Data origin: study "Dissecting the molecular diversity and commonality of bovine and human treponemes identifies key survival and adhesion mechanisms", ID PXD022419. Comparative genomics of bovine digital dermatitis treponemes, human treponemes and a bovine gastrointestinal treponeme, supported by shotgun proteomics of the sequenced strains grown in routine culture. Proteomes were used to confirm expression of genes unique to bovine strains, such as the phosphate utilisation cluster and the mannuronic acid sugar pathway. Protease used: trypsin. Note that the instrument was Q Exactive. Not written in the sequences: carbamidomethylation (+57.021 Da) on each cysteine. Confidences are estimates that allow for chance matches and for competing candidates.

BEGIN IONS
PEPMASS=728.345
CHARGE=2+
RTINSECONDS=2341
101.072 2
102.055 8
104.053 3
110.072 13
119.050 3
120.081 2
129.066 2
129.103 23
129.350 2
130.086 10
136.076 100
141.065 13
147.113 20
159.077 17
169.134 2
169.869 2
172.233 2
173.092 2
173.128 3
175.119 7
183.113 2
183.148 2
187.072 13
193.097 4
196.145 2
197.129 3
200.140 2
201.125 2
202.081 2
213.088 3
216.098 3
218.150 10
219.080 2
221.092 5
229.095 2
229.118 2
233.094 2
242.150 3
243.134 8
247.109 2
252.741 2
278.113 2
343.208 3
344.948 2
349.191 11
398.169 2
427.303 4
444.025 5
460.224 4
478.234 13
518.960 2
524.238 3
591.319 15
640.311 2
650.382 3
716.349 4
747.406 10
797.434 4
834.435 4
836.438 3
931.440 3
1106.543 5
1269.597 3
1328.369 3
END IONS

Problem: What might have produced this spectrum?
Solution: GEYGTNSGVIEMAK
Probability correct: 99%

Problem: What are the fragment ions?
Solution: 102.055 -> immonium E, 104.053 -> immonium M, 129.103 -> y(1)-H2O, 130.086 -> y(1)-NH3, 136.076 -> immonium Y, 147.113 -> y(1), 159.077 -> a(2), 187.072 -> b(2), 193.097 -> internal-YG-CO, 200.140 -> y(2)-H2O, 201.125 -> y(2)-NH3, 202.081 -> internal-NS, 216.098 -> internal-TN, 218.150 -> y(2), 221.092 -> internal-YG, 243.134 -> internal-IE, 349.191 -> y(3), 460.224 -> y(4)-H2O, 478.234 -> y(4), 591.319 -> y(5), 747.406 -> y(7), 834.435 -> y(8), 1106.543 -> y(11)